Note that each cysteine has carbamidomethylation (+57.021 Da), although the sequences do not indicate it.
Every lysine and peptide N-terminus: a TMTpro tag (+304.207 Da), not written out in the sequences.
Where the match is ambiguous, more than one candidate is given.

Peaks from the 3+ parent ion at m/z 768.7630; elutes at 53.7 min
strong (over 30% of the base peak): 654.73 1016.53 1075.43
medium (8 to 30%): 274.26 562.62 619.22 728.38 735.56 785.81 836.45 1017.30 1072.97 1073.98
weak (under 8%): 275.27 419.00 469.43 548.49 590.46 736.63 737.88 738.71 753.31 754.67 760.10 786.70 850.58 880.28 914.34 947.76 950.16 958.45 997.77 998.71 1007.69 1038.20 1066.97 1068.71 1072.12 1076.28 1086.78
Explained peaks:
274.26: y2
419.00: b2^2
562.62: b5^2
619.22: b6^2
654.73: b7^2
728.38: b8^2
735.56: y7
736.63: y7 M+1
785.81: b9^2
836.45: b10^2
850.58: y8
997.77: y9
998.71: y9 M+1
1016.53: b14^2
1068.71: y10
Proposed peptides:
- KVTGELAFDTSSADVR - 99%
Modified residues: only the fixed ones
Formula: C88[13C]14H168N22[15N]4O33
Theoretical neutral mass: 2303.2618 Da
Error: +2.3 ppm
Matched intensity: 62%
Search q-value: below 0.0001
Source protein: Condensin-2 complex subunit G2 (NCAPG2, Q86XI2)
Location: 422-437
Measured neutral mass: 2303.267 Da
Order not fixed by the main ion series: K1-V2, T3-E5, S11-D14, V15-R16

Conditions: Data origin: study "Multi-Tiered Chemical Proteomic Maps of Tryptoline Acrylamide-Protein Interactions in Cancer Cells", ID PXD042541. Taxon: Homo sapiens. Sample conditions: strain: Ramos; material: cells. Proteolysis: trypsin. Fragmented using CID. Fragment m/z values are accurate only to about 0.5.